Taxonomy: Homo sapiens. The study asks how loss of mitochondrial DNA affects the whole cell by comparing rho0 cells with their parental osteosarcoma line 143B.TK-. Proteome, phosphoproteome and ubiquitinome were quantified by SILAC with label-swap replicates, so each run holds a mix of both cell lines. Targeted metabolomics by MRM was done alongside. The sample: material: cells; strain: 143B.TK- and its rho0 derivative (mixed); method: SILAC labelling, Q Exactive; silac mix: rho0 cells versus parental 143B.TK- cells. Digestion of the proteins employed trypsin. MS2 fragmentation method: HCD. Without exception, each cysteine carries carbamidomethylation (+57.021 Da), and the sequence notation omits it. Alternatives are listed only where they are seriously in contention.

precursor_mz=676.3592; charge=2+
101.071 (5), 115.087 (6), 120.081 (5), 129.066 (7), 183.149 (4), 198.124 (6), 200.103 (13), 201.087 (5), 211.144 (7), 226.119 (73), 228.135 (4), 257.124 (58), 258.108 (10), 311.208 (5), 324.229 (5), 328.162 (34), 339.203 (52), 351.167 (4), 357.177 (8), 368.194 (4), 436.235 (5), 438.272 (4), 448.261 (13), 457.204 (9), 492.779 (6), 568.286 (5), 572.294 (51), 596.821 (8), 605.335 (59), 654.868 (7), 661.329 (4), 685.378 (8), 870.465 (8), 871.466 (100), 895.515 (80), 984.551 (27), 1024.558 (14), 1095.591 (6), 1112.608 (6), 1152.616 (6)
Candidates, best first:
  [Carbamyl]-GVGAEPLLPWNR (0.99)
Modified residues: carbamylation on the N-terminus | Elemental formula: C61H94N18O17 | Precursor error: -0.4 ppm | Explained intensity: 43% | Bonds covered: 6 of 11 | Order not fixed by the main ion series: G1-V2, P6-L7, P9-R12
Peak labels: 200.103 (b2), 228.135 (internal VGA), 257.124 (b3), 258.108 (internal GAE), 324.229 (internal PLL), 328.162 (b4), 357.177 (internal VGAE), 448.261 (y7^2), 457.204 (b5), 572.294 (y4), 685.378 (y5), 895.515 (y7), 1024.558 (y8), 1095.591 (y9), 1152.616 (y10)